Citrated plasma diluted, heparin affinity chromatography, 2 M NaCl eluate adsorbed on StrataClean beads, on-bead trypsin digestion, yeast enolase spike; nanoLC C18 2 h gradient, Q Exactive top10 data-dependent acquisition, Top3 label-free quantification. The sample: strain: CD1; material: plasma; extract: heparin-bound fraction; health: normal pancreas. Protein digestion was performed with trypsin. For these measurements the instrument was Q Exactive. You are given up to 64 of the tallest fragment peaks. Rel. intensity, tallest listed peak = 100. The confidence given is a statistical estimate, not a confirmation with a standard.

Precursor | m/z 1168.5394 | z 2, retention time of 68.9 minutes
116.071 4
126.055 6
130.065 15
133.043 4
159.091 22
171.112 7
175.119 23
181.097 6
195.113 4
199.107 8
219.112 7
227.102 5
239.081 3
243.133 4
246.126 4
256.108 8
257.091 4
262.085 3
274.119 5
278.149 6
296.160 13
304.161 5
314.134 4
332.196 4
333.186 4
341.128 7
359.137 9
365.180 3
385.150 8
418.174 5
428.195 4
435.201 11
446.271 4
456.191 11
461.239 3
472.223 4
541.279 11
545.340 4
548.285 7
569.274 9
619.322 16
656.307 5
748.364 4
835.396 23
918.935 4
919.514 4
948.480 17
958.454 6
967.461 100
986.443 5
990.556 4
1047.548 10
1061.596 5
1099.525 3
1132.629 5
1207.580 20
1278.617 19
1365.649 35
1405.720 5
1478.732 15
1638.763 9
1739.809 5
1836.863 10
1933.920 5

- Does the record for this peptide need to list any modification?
  Yes, record carbamidomethylation on C7 and carbamidomethylation on C11.

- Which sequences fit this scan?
  WSEPPTC[Carbamidomethyl]LSAC[Carbamidomethyl]VISEAIMER
Match confidence: near certain

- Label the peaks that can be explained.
  y1 = 175.119, y2 = 304.161, y3 = 435.201, y4 = 548.285, y5 = 619.322, y6 = 748.364, y7 = 835.396, y8 = 948.480, y9 = 1047.548, y10 = 1207.580, y11 = 1278.617, y12 = 1365.649, y13 = 1478.732, y14 = 1638.763, y15 = 1739.809, y16 = 1836.863, y16++ = 918.935, y17 = 1933.920, y17++ = 967.461, b2 = 274.119, y3-NH3 = 418.174, y17-H2O++ = 958.454, b2-H2O = 256.108, b3-H2O = 385.150, a2 = 246.126, int PT-CO = 171.112, int PT-H2O = 181.097, int PP = 195.113, int PT = 199.107, int EP = 227.102, int TC[Carbamidomethyl] = 262.085, int PPT-H2O = 278.149, int PPT = 296.160, int SEP = 314.134, int PTC[Carbamidomethyl]-H2O = 341.128, int PTC[Carbamidomethyl] = 359.137, int PPTC[Carbamidomethyl] = 456.191, int PTC[Carbamidomethyl]L = 472.223, int PPTC[Carbamidomethyl]L = 569.274, int PPTC[Carbamidomethyl]LS = 656.307, immonium C(cam) = 133.043, immonium W = 159.091
Looks chimeric with: AFLEVNEEGSEAAASTSVVITGR [z=2] - b2 = 219.112, b3 = 332.196, y3 = 333.186, y4 = 446.271, b4 = 461.239, y5 = 545.340, y9 = 919.514, y10 = 990.556, y11 = 1061.596, y12 = 1132.629, y15 = 1405.720